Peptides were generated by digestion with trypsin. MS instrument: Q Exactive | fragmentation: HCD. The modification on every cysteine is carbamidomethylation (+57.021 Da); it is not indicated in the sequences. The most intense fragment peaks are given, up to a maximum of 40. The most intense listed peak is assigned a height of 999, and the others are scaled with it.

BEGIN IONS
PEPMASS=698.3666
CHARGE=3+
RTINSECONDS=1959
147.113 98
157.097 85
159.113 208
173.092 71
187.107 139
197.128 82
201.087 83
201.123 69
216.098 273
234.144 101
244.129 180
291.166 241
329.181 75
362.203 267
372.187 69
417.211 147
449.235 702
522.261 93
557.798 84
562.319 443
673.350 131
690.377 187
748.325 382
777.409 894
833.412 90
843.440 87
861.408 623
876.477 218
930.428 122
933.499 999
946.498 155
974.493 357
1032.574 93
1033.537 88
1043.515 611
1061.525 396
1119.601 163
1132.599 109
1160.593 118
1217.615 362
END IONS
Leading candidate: AEFRDELLSVGVSQISAGSK
Posterior probability: 99%
Other possibilities: n/a
Formula: C90H149N25O32 | Theoretical neutral mass: 2092.0800 Da | Precursor mass error: -1.0 ppm | Share of listed intensity explained: 94% | Bond coverage: 15 of 19 | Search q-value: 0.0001 | Species: Acetivibrio thermocellus | Residues whose order the peaks leave open: A1-E2, F3-E6
Assigned peaks:
y1: 147.113
int VG: 157.097
int SV-CO: 159.113
a2: 173.092
int SV: 187.107
b2: 201.087
int LS: 201.123
int SQ: 216.098
y2: 234.144
int SVG: 244.129
y3: 291.166
int SQI: 329.181
y4: 362.203
int GVSQ: 372.187
y5: 449.235
b9-H2O++: 522.261
y6: 562.319
y7-NH3: 673.350
y7: 690.377
b6: 748.325
y8: 777.409
a7: 833.412
b7: 861.408
y9: 876.477
y10: 933.499
a8: 946.498
b8: 974.493
y11: 1032.574
b9-H2O: 1043.515
b9: 1061.525
y12: 1119.601
a10: 1132.599
b10: 1160.593
b11: 1217.615